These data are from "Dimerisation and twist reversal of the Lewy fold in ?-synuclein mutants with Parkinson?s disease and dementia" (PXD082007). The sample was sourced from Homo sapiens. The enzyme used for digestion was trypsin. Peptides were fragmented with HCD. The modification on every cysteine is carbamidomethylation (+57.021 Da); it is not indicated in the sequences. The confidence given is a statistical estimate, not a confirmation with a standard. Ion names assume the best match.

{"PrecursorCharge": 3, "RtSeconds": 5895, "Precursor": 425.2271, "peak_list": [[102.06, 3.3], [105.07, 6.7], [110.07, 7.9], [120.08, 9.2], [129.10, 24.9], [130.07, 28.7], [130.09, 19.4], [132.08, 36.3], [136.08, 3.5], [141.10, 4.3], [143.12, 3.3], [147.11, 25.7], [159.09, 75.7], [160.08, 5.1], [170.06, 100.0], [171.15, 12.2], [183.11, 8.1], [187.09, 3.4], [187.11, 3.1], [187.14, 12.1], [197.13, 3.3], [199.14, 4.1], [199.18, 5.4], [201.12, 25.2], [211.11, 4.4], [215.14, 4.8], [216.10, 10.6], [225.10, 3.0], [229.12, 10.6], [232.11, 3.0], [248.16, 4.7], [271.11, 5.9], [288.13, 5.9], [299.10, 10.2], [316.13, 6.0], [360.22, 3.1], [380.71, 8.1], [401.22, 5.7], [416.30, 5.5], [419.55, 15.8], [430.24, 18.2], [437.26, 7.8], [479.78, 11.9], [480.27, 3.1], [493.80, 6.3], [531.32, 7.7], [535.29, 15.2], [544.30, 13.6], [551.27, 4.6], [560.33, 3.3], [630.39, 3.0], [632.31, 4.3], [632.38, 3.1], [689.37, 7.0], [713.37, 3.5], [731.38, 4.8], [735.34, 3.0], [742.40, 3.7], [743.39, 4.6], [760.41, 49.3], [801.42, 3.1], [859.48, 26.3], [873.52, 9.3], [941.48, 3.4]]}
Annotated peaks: immonium E at 102.06 | y1-H2O at 129.10 | y1-NH3 at 130.09 | y1 at 147.11 | immonium W at 159.09 | internal VV-CO at 171.15 | internal VV at 199.14 | internal EV-CO at 201.12 | internal EV-H2O at 211.11 | internal EV at 229.12 | a2 at 288.13 | b2 at 316.13 | y6 2+ at 380.71 | parent-NH3 3+ at 419.55 | y7 2+ at 430.24 | y8 2+ at 479.78 | y9-H2O 2+ at 535.29 | y9 2+ at 544.30 | y4 at 560.33 | y5 at 689.37 | y6-H2O at 742.40 | y6 at 760.41 | y7 at 859.48 | b8 at 941.48
Leading candidate: WEVVAERAWK [almost certain]
PTMs: none
Chemical formula: C60H88N16O15
Error: -1.6 ppm
Cleavages seen: 8 of 9
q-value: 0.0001
Measured neutral mass: 1272.659 Da
Order taken from the database: R7-A8